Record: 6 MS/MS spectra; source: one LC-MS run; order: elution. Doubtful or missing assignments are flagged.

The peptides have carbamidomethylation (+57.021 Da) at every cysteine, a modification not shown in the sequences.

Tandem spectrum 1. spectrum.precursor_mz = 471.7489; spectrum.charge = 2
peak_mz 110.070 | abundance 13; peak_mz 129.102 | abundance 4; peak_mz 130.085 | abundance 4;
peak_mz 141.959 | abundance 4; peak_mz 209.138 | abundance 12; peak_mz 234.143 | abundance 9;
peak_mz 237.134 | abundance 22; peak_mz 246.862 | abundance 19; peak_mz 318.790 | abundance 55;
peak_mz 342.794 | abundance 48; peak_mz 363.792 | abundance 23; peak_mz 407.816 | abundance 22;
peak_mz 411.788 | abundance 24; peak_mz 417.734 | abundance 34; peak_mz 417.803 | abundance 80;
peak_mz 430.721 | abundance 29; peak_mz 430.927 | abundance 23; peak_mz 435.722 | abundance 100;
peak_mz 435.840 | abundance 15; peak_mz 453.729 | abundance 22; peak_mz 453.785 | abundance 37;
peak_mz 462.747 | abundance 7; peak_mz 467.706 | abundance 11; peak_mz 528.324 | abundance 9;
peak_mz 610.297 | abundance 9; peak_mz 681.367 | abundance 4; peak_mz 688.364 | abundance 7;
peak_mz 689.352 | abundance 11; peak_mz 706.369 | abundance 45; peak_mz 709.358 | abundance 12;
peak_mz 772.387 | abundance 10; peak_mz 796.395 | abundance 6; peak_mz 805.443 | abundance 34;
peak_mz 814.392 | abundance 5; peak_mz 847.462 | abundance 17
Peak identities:
y2+	234.143
y7+	706.369
y8+	805.443
b2+	237.134
b6+	610.297
b7+	709.358
b8+	796.395
y1-H2O+	129.102
y1-NH3+	130.085
y7-H2O+	688.364
y7-NH3+	689.352
a2+	209.138
a7+	681.367
precursor-H2O++	462.747
Imm-H	110.070
Top candidate: HVQTSGVSK
Assignment confidence: 75%

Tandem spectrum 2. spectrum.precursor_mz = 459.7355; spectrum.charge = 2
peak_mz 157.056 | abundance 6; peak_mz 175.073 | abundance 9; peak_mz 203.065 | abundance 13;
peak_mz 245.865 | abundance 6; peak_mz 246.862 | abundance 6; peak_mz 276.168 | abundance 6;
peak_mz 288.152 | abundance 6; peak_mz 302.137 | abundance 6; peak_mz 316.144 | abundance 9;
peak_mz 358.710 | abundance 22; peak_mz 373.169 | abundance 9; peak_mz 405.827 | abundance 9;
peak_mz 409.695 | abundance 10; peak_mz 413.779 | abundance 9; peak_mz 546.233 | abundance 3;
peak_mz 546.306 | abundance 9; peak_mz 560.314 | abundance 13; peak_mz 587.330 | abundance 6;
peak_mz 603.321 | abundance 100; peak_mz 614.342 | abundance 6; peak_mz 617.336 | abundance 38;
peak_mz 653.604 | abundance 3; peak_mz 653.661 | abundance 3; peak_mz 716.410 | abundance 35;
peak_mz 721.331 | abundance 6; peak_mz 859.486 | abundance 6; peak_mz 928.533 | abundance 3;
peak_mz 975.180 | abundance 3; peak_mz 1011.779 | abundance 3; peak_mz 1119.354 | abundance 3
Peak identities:
y2+	276.168
y5+	560.314
y6+	617.336
y7+	716.410
y7++	358.710
b2+	203.065
b3+	302.137
a2+	175.073
Top candidate: SDVGGNITR
Assignment confidence: 65%
Could also be: SDIGGNVTR 5%

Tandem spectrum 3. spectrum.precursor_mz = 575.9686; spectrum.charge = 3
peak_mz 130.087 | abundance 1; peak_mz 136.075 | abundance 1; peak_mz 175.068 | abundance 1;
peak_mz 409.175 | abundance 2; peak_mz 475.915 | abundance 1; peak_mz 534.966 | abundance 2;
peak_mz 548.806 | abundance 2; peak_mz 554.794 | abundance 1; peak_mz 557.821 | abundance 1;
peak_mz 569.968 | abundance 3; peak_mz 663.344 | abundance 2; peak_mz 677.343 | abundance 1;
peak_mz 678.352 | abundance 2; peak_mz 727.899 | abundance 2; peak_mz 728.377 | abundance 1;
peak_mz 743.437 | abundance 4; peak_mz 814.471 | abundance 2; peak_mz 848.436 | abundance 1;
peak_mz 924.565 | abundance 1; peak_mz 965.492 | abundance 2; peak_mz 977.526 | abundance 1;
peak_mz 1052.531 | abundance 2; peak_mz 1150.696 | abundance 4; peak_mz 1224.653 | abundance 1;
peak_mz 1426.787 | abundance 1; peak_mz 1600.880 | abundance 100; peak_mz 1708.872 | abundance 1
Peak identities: -
Top candidate: no reliable match

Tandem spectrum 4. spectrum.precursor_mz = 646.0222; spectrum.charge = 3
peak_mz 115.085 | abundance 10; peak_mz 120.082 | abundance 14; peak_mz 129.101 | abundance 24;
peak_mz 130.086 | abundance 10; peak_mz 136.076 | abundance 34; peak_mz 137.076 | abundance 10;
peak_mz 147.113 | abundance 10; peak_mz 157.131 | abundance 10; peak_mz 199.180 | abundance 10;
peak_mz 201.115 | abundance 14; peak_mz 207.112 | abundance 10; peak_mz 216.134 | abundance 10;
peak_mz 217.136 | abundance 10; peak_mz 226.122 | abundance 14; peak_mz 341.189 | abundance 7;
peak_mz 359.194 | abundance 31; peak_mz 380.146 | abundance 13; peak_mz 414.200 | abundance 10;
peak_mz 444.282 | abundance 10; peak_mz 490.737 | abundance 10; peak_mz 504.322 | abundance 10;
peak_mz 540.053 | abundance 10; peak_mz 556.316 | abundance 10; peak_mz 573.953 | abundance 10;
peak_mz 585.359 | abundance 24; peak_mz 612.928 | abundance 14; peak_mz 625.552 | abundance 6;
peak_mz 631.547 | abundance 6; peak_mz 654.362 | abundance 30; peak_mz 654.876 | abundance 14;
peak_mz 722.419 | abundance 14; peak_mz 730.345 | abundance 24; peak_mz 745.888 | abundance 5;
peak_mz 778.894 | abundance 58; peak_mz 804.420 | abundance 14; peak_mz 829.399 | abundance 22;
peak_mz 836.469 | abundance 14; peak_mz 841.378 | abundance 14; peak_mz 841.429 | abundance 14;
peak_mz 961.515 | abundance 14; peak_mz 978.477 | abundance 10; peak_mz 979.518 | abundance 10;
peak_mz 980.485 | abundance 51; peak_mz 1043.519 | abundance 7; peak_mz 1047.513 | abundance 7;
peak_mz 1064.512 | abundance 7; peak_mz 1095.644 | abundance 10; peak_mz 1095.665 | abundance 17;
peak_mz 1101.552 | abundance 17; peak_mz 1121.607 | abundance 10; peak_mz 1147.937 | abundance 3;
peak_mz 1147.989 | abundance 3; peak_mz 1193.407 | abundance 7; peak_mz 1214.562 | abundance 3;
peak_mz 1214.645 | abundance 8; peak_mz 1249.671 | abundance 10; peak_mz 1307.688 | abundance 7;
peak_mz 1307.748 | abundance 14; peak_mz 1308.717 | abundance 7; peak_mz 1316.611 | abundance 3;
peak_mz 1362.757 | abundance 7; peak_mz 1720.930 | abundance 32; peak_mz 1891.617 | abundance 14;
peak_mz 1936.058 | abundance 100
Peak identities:
y1+	147.113
y3+	359.194
y5+	585.359
y6+	722.419
y9+	1095.665
y11+	1307.748
y11++	654.362
y14++	804.420
y15+	1720.930
b2+	216.134
b10+	1101.552
b11+	1214.645
y1-H2O+	129.101
y1-NH3+	130.086
precursor+	1936.058
int LDGQ	414.200
Imm-F	120.082
Top candidate: SKLDGQPDLFIHIIPDK
Assignment confidence: 99%
Elemental formula: C89H142N22O26; Bonds covered: 9 of 16; Protein: Heat shock cognate protein (CEY00_Acc26013, A0A2R6PQB8)

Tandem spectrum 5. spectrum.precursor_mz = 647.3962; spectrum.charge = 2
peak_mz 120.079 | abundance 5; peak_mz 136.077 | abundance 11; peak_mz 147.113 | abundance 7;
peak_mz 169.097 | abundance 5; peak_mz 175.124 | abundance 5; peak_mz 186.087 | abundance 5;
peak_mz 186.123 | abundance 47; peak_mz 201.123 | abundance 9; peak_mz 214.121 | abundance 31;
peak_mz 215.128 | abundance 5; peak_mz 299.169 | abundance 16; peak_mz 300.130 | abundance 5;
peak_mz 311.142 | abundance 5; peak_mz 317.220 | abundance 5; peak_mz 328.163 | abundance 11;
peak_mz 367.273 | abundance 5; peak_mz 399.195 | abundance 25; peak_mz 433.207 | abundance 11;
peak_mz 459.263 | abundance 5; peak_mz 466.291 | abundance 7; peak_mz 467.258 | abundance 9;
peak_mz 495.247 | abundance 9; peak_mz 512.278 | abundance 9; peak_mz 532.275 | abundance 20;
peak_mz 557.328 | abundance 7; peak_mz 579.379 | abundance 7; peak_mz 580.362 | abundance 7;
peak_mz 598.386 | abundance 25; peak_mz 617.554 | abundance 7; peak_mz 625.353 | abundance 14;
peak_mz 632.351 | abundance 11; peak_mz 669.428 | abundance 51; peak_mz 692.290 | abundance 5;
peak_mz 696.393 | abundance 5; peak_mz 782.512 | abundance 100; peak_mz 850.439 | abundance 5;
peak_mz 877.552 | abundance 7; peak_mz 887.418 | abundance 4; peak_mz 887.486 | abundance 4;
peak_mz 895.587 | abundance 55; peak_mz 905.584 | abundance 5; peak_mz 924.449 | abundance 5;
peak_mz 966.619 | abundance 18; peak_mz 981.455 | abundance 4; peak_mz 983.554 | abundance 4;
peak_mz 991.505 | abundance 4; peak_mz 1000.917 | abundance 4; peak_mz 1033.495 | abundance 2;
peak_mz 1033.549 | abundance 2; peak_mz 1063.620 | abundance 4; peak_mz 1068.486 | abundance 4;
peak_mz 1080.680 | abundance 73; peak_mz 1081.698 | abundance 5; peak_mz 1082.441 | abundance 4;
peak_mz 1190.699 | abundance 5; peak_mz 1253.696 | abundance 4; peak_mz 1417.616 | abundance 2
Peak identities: -
Top candidate: no confident match

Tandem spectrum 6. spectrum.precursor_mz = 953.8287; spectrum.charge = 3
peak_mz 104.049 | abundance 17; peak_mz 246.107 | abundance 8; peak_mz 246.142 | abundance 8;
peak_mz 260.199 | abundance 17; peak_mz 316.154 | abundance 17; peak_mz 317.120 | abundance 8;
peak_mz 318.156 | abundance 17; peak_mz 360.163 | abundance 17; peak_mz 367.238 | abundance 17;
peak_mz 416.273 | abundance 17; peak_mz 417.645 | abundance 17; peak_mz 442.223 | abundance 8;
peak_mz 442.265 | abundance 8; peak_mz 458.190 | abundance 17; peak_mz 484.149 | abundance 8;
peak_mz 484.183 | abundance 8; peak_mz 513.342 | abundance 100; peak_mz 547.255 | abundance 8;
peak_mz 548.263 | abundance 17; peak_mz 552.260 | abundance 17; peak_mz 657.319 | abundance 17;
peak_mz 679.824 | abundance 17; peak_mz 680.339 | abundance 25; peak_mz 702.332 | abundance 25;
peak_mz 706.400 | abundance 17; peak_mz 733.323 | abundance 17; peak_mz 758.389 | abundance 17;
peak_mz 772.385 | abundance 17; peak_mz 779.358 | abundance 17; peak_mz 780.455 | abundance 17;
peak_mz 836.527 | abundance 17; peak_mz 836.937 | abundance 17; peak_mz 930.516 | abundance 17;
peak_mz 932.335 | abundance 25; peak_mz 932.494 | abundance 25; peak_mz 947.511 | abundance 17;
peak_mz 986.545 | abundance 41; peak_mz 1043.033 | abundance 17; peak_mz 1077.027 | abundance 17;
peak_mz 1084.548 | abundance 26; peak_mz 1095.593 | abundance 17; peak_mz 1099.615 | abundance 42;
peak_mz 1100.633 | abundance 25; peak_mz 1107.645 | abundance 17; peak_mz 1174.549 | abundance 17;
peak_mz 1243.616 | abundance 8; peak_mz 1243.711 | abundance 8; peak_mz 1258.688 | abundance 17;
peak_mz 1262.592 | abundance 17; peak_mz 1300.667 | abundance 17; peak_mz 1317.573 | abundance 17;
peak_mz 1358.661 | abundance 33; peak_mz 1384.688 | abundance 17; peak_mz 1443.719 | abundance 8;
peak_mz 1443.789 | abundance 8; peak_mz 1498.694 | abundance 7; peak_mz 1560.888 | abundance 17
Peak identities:
y2+	260.199
y5+	513.342
y10+	986.545
y11+	1099.615
b3+	316.154
b7+	772.385
b12+	1358.661
b25++	1300.667
y8-H2O+	780.455
b8-NH3++	442.223
int LDM	360.163
int LPGV	367.238
Top candidate: TDVIEVDKETLDMLSALGMGDLPGVIK
Assignment confidence: 90%
Elemental formula: C124H211N29O43S2; Bonds covered: 7 of 26; Protein: 40S ribosomal protein (CEY00_Acc24606, A0A2R6PW50)

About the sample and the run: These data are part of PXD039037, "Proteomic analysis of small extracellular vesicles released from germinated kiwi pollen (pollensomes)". Organism of origin: Actinidia chinensis. Extracellular vesicles (pollensomes) were isolated from the medium of kiwi pollen germinated in vitro and profiled by proteomics. The aim was to characterise the vesicle proteome and its markers such as ALIX homolog. Conditions of this sample: material: extracellular vesicles from pollen; treatment: germinated pollen; medium: germination medium (10% sucrose, boric acid, calcium nitrate). The proteins were cleaved with trypsin. Data acquired on TripleTOF 6600.